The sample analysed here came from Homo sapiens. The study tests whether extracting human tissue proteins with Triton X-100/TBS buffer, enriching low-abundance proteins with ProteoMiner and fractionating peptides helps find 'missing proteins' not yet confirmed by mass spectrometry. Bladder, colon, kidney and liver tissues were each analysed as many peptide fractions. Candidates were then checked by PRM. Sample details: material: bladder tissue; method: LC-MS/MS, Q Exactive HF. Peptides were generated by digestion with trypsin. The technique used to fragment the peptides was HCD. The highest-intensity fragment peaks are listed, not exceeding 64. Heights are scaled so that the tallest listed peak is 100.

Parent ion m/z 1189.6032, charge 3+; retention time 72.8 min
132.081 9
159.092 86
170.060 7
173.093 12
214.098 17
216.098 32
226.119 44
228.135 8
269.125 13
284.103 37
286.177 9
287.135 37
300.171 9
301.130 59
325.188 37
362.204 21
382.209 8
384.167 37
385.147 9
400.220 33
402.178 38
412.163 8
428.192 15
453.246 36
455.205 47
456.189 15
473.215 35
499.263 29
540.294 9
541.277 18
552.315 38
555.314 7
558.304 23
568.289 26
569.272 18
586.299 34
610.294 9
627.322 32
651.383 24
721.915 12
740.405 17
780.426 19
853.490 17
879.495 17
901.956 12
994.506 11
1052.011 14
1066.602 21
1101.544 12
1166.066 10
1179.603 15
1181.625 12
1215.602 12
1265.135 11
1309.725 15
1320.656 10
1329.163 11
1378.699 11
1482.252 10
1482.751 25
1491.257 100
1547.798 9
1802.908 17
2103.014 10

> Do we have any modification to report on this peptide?
No, nothing to report.

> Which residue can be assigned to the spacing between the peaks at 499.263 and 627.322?
A residue mass of 128.059, that of glutamine (Q), matches the observed gap of 128.059.

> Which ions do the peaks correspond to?
362.204 = y4, 499.263 = y5 +H, 627.322 = y6 +Q, 740.405 = y7 +I, 853.490 = y8 +L, 1066.602 = y10 +NV, 1181.625 = y11 +D, 1309.725 = y12 +K, 1802.908 = y17, 901.956 = y17^2, 2103.014 = y20 +GQD, 1052.011 = y20^2, 1101.544 = y21^2 +V, 1166.066 = y22^2 +E, 1215.602 = y23^2 +V, 1265.135 = y24^2 +V, 1329.163 = y25^2 +Q, 1378.699 = y26^2 +V, 1491.257 = y28^2 +PQ, 1547.798 = y29^2 +L, 301.130 = b2 +WN, 402.178 = b3 +T, 473.215 = b4 +A, 586.299 = b5 +L, 173.093 = y4-NH3^2, 610.294 = y6-NH3, 1320.656 = y25-NH3^2, 1482.252 = y28-H2O^2, 1482.751 = y28-NH3^2, 284.103 = b2-NH3, 384.167 = b3-H2O, 385.147 = b3-NH3, 455.205 = b4-H2O, 456.189 = b4-NH3, 568.289 = b5-H2O, 569.272 = b5-NH3, 558.304 = a5, 216.098 = int. NT, 226.119 = int. PQ, 228.135 = int. QV, 269.125 = int. NTA-H2O, 286.177 = int. TAL, 287.135 = int. NTA, 325.188 = int. PQV, 400.220 = int. NTAL, 453.246 = int. PQVQ, 552.315 = int. PQVQV, 651.383 = int. PQVQVV, 159.092 = imm. W

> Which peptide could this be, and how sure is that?
WNTALPQVQVVEVGQDGGTYDKDNVLIQHSGAK - 99%